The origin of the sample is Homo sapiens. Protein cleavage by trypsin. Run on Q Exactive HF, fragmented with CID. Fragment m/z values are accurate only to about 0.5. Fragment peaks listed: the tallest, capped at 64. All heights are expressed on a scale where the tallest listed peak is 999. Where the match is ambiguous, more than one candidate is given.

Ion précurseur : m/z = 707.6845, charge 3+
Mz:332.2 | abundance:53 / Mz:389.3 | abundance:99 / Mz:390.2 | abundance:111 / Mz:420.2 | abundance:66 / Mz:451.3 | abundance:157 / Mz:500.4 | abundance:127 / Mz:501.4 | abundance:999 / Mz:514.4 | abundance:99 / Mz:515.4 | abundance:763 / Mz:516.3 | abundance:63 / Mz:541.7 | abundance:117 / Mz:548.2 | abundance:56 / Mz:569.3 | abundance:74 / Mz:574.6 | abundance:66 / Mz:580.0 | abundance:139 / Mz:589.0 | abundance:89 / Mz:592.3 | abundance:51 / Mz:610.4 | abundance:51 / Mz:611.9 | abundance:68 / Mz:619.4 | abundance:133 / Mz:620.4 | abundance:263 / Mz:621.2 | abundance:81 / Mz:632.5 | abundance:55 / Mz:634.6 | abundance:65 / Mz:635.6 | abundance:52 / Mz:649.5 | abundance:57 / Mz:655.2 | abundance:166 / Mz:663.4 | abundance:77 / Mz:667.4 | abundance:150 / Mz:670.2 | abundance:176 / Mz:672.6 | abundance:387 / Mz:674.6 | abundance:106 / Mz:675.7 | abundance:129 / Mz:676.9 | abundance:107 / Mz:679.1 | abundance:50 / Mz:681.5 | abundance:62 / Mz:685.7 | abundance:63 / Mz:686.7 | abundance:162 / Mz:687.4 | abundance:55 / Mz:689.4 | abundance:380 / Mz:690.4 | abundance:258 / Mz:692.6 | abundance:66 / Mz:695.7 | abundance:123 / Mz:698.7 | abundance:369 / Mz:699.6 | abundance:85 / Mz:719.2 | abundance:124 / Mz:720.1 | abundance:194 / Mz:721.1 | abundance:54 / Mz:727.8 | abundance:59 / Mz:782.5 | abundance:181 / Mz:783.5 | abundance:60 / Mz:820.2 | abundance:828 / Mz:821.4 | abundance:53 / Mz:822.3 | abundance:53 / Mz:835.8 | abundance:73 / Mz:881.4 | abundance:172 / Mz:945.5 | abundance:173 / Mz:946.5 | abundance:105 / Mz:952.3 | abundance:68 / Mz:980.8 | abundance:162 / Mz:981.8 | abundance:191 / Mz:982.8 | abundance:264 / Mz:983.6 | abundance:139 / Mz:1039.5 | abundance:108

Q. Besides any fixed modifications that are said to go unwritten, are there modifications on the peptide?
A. Yes, record a TMTpro tag on the N-terminus and a TMTpro tag on K13.

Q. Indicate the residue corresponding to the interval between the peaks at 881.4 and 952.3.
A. The spacing of 70.9 matches alanine (A), whose residue mass is 71.0.

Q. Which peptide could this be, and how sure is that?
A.
1. [TMTpro]-DAQFDASHYDSEK[TMTpro] (confidence 99%)

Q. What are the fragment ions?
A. y4+ at 782.5, b9++ at 670.2, y5+ at 945.5, b5+ at 881.4, y1+ at 451.3, y3+ at 667.4, b3+ at 619.4, y6++ at 541.7, b7+ at 1039.5, y5+ isotope at 946.5, b8++ at 589.0, b12++ at 835.8, y8-H2O++ at 611.9, b6+ at 952.3, b1+ at 420.2, y4+ isotope at 783.5, b10++ at 727.8

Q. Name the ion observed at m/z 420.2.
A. m/z 420.2 represents b1+, namely the first residue (D), charge 1+.